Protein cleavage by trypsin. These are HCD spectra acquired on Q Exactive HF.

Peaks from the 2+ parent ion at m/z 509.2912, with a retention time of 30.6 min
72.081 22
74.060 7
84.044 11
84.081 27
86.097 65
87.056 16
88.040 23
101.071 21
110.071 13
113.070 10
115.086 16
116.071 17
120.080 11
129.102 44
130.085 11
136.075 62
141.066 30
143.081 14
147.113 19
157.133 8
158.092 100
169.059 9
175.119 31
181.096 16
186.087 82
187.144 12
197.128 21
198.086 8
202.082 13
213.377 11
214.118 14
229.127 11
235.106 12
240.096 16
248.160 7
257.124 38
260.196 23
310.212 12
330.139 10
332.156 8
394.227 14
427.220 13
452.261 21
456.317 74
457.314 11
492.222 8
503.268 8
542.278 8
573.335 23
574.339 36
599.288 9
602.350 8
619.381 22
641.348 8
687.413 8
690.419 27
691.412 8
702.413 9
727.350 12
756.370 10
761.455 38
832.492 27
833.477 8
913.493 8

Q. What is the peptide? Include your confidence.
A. NAAAAYPVIK (99%)

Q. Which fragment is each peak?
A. V immonium = 72.081, K-NH3 immonium = 84.081, L/I immonium = 86.097, a1 = 87.056, AA-CO internal = 115.086, y1-H2O = 129.102, y1-NH3 = 130.085, Y immonium = 136.075, AA internal = 143.081, y1 = 147.113, a2 = 158.092, b2-NH3 = 169.059, b2 = 186.087, PV internal = 197.128, AAA internal = 214.118, a3 = 229.127, AY internal = 235.106, b3-NH3 = 240.096, b3 = 257.124, y2 = 260.196, PVI internal = 310.212, y4 = 456.317, y5-NH3 = 602.350, y5 = 619.381, y6 = 690.419, y7 = 761.455, y8 = 832.492